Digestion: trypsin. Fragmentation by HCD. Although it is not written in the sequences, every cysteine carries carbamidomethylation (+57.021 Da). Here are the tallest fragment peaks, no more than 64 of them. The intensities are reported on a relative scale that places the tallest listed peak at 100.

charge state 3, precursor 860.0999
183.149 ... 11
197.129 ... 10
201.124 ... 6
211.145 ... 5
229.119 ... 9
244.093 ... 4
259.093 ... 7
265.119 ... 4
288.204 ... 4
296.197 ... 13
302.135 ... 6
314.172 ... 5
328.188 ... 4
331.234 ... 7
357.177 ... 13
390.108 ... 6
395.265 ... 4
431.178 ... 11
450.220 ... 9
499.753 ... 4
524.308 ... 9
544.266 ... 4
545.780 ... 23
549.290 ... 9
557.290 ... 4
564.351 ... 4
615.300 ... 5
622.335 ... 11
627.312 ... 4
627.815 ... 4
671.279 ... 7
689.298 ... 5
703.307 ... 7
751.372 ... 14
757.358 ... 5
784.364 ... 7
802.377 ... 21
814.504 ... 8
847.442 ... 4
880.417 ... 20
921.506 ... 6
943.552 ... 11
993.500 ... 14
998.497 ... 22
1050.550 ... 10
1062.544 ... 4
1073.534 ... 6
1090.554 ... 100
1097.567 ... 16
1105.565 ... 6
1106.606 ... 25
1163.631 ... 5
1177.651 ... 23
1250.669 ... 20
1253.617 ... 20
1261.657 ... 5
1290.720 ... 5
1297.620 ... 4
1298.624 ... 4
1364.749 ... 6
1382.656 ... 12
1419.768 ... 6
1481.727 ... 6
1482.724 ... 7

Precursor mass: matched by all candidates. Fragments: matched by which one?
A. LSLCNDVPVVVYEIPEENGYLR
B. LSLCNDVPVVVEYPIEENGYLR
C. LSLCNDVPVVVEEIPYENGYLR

Best fit: B
b and y ion matches: 13 for A, 16 for B and 12 for C.

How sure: 99%
Assignments: 1090.554 y9+ | 545.780 y9++ | 998.497 b9+ | 802.377 b7+ | 1253.617 y10+ | 880.417 y7+ | 1097.567 b10+ | 993.500 y8+ | 751.372 y6+ | 296.197 b3-H2O+ | 1382.656 y11+ | 183.149 PI-CO internal | 622.335 y5+ | 197.129 VP internal | 524.308 PVVVE internal | 229.119 VE internal | 784.364 b7-H2O+ | 703.307 b6+ | 1482.724 y12+ isotope | 259.093 EE internal | 1481.727 y12+ | 1073.534 y9-NH3+ | 201.124 b2+ | 390.108 CND internal | 211.145 PI internal | 627.815 y10++ isotope | 244.093 EN internal | 395.265 VPVV internal | 627.312 y10++ | 288.204 y2+ | 328.188 VVE internal
Another precursor seems to contribute: TAEELAYEAELAVLAK (2+), giving 302.135 b3+ | 331.234 y3+ | 431.178 b4+ | 544.266 b5+ | 615.300 b6+ | 814.504 y8+ | 943.552 y9+ | 1106.606 y10+ | 1177.651 y11+ | 1419.768 y13+